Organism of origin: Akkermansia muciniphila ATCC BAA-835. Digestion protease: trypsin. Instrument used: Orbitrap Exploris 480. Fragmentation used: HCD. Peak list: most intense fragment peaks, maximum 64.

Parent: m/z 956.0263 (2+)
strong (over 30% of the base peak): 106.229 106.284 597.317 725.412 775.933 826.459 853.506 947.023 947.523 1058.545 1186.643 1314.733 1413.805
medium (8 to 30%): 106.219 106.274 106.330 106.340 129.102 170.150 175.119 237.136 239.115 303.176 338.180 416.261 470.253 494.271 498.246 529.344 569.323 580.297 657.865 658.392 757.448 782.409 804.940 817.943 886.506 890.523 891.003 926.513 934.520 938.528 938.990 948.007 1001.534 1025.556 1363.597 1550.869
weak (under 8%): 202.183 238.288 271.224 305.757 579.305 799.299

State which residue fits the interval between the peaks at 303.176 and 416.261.
Here the gap is 113.085, a match for leucine or isoleucine (L/I) with its residue mass of 113.084.

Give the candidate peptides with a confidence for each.
MKTHVKKGDEVEIIAGR (high)

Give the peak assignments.
1314.733,y12+
597.317,b5+
1058.545,y10+
947.523,precursor-NH3++
1186.643,y11+
775.933,y14++
826.459,y15++
947.023,precursor-H2O++
725.412,b6+
853.506,b7+
1413.805,y13+
498.246,b4+
569.323,a5+
886.506,y8+
1025.556,b9+
529.344,y5+
338.180,int THV
175.119,y1+
239.115,int TH
303.176,y3+
470.253,a4+
416.261,y4+
1550.869,y14+
237.136,int HV
817.943,y15-NH3++
1001.534,y9+
804.940,b14++
580.297,b5-NH3+
657.865,y12++
658.392,y6+
757.448,y7+
579.305,b5-H2O+